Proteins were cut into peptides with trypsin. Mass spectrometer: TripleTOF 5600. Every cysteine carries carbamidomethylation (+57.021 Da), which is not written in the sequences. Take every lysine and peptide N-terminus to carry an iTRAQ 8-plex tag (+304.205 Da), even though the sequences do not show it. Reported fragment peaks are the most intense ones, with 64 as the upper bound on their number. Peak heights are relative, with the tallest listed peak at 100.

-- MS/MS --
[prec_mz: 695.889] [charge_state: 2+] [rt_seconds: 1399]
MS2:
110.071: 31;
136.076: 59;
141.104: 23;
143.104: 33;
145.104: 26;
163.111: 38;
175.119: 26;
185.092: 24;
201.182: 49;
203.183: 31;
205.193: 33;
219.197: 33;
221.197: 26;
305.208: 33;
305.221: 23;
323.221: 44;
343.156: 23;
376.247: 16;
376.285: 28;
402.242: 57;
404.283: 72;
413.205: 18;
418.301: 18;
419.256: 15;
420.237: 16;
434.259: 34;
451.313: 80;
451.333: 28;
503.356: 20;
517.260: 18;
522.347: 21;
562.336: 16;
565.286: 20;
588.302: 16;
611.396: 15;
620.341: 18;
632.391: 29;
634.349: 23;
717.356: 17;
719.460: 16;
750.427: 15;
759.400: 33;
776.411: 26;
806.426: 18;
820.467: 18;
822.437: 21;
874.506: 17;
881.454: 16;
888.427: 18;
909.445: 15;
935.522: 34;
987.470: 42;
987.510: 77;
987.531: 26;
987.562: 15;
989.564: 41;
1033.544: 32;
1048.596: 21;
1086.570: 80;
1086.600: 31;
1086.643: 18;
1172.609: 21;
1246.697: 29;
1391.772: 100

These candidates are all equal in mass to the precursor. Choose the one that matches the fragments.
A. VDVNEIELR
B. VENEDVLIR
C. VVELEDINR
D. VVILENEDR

The answer is C. How many b and y ions does each candidate match? 3 for A, 4 for B, 10 for C and 5 for D.

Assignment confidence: probable, 95%
Matched peaks: 175.119 -> y1 | 376.285 -> a1 | 402.242 -> y3 | 404.283 -> b1 | 503.356 -> b2 | 632.391 -> b3 | 759.400 -> y6 | 874.506 -> b5 | 888.427 -> y7 | 987.510 -> y8 | 989.564 -> b6